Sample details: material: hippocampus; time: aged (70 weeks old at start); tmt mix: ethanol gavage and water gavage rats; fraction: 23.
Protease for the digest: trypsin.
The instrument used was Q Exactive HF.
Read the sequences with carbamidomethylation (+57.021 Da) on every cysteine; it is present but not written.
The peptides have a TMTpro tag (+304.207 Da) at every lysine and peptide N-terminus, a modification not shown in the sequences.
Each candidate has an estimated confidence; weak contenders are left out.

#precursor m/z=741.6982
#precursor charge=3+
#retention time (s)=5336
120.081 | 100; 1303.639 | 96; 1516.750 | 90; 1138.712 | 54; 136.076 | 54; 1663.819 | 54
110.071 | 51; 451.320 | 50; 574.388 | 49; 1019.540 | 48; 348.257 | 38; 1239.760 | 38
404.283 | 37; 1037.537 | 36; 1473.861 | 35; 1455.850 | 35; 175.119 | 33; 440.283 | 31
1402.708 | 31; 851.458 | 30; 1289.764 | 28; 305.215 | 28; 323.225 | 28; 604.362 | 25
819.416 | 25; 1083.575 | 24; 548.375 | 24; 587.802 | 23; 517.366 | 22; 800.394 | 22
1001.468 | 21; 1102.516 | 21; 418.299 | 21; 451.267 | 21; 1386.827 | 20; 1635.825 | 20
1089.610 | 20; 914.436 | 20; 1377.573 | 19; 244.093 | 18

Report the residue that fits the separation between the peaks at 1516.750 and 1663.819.
Here the gap is 147.069, a match for phenylalanine (F) with its residue mass of 147.068.

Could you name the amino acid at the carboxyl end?
The residue is asparagine (N).

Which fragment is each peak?
m/z 418.30: b1
m/z 851.46: b5
m/z 1037.54: b6
m/z 587.80: b7(2+)
m/z 1303.64: b8
m/z 1402.71: b9
m/z 1516.75: b10
m/z 1663.82: b11
m/z 244.09: y2-H2O
m/z 1635.83: a11
m/z 110.07: imm(H)
m/z 120.08: imm(F)
m/z 305.22: tag ion

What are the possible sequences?
LNDGFWHEVNFVAQEN
Match confidence: 0.99

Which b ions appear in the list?
b1, b5, b6, b7, b8, b9, b10 and b11.

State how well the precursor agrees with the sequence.
Theoretical m/z = 741.6979, thus error = +0.5 ppm.

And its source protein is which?
Contactin-associated protein 1 (Cntnap1, P97846), residues 440 to 455.

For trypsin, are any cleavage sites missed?
None present.